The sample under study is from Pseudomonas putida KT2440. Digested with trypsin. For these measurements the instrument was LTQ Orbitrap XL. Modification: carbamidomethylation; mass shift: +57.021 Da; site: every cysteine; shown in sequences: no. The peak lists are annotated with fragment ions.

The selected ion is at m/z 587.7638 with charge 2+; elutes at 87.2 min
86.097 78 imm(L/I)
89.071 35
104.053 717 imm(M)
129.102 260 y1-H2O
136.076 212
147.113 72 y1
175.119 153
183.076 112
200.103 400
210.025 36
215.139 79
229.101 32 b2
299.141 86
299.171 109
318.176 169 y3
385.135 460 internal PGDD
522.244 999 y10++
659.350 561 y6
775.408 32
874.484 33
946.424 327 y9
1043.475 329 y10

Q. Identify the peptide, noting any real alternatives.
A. MPGDDPMLGNK, near certain